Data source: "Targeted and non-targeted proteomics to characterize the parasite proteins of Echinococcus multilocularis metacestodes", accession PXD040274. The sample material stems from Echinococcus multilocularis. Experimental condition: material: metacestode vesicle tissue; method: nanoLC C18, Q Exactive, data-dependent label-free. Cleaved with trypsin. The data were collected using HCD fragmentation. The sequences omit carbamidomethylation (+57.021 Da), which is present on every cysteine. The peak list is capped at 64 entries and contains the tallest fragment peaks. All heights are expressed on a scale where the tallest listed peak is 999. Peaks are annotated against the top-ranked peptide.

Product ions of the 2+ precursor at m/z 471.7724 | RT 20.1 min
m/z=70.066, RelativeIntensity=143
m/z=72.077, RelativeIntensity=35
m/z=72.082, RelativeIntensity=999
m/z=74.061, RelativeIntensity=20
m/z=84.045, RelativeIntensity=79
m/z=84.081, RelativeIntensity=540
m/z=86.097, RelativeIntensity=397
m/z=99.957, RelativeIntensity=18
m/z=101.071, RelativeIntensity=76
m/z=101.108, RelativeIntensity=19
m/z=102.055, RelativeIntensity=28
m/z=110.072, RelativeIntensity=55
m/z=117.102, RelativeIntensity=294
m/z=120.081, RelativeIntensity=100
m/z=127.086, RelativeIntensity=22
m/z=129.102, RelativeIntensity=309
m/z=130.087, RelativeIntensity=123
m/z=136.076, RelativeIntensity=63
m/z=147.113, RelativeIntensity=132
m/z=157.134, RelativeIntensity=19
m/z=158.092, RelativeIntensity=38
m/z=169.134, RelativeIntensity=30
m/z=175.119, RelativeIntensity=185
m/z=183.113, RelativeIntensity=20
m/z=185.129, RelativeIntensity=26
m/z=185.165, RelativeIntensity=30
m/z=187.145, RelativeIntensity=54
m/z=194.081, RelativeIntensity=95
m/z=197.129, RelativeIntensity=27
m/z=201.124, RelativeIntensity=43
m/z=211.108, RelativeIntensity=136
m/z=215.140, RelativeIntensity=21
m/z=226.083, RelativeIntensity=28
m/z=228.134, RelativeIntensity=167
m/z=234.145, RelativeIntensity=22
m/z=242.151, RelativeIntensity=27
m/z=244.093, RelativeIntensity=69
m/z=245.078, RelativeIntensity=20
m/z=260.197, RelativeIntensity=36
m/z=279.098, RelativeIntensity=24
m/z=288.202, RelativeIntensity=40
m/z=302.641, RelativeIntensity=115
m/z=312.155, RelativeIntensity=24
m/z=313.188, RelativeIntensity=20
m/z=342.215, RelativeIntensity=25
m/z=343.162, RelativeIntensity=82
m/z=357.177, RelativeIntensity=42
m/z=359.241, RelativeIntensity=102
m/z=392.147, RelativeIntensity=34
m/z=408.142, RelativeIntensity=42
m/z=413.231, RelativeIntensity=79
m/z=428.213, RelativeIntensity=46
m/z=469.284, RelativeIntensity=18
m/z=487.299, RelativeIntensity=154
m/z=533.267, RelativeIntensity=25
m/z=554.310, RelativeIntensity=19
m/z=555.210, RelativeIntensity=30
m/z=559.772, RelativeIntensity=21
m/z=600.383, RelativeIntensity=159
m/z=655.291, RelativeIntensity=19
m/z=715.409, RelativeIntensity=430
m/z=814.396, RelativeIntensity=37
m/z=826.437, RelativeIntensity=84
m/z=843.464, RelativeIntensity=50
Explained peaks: y1 175.119 | y2 288.202 | y3 359.241 | y4 487.299 | y5 600.383 | y6 715.409 | y7 843.464 | b2 228.134 | b3 343.162 | y1-NH3 158.092 | y3-NH3 342.215 | y4-H2O 469.284 | y7-NH3 826.437 | y7-H2O^2 413.231 | b2-NH3 211.108 | internal-AI-CO 157.134 | internal-AI 185.129 | internal-IQ 242.151 | internal-QD 244.093 | internal-IQA 313.188 | internal-QDI 357.177 | internal-DIQA 428.213 | imm. V 72.082 | imm. Q-NH3 84.045 | imm. L/I 86.097 | imm. Q 101.071
Suggested sequence: VQDIQAIR
Probability: 0.99
Elemental formula: C40H71N13O13
Precursor error: +0.9 ppm
Source protein: Myosin heavy chain non muscle (EmuJ_000479300, A0A068Y5H6)
Residues: 818-825
Observed mass: 941.530 Da
Residues the ladder does not order: none